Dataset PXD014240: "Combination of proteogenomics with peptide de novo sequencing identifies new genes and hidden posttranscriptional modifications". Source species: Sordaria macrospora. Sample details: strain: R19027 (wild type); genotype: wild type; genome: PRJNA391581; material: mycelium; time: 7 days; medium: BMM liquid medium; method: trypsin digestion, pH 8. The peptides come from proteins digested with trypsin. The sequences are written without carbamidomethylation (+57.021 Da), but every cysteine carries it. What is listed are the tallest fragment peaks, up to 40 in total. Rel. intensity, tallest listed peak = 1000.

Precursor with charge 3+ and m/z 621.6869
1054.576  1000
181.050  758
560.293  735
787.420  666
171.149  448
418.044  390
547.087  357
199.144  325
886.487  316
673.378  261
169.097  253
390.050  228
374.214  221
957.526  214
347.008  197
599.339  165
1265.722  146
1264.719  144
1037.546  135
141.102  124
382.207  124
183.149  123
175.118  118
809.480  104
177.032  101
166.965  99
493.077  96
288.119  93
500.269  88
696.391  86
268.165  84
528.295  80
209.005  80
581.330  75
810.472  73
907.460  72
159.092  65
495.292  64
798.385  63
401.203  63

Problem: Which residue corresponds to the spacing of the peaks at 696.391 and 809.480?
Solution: The separation is 113.089, consistent with leucine or isoleucine (L/I) at residue mass 113.084.

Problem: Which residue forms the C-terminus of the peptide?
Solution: Arginine, R.

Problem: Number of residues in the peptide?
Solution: Residue count: 17.

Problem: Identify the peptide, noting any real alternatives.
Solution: VVLSEAPLPAVNIWAQR, 99%

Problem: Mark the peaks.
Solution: 1054.576 y9 | 560.293 y4 | 787.420 y6 | 171.149 a2 | 199.144 b2 | 886.487 y7 | 673.378 y5 | 169.097 internal AP | 374.214 y3 | 957.526 y8 | 599.339 b6 | 1265.722 y11 13C | 1264.719 y11 | 1037.546 y9-NH3 | 141.102 internal AP-CO | 382.207 internal PAVN | 175.118 y1 | 809.480 b8 | 288.119 internal SEA | 696.391 b7 | 268.165 internal PAV | 581.330 b6-H2O | 159.092 imm(W) | 495.292 internal PAVNI | 401.203 internal LSEA

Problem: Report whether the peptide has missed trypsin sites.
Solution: None.

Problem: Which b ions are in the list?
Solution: b2, b6, b7 and b8.